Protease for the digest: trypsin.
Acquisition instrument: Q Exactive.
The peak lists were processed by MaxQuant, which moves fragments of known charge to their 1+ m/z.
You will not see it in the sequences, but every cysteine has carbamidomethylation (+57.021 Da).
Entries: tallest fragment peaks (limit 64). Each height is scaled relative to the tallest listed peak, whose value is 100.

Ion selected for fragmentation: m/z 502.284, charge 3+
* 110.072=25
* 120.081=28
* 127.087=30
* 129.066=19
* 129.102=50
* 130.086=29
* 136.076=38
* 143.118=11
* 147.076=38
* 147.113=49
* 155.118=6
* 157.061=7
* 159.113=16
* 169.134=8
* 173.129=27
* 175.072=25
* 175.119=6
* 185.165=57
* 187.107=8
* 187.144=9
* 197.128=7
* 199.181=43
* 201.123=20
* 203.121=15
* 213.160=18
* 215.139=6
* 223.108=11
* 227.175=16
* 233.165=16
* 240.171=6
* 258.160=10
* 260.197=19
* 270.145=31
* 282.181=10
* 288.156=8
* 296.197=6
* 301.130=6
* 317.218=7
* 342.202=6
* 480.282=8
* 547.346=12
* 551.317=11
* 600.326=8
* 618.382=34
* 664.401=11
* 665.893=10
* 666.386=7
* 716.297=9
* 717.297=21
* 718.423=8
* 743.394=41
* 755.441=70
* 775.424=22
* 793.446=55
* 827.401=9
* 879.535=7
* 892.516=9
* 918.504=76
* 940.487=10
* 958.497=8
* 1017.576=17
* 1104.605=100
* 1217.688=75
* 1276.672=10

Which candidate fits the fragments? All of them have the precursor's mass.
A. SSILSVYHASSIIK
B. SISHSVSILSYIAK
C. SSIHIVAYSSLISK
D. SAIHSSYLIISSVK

Answer: A

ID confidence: very high, 99%
Assignments:
  147.113 y1
  260.197 y2
  187.144 y3^2
  547.346 y5
  618.382 y6
  755.441 y7
  918.504 y8
  1017.576 y9
  1104.605 y10
  1217.688 y11
  665.893 y12^2
  175.072 b2
  288.156 b3
  958.497 b9
  129.102 y1-H2O
  130.086 y1-NH3
  157.061 b2-H2O
  270.145 b3-H2O
  940.487 b9-H2O
  147.076 a2
  159.113 int(SV-CO)
  173.129 int(SI-CO)
  187.107 int(SV)
  199.181 int(IL-CO)
  201.123 int(SI)
  227.175 int(IL)
  301.130 int(YH)
  110.072 imm(H)
  136.076 imm(Y)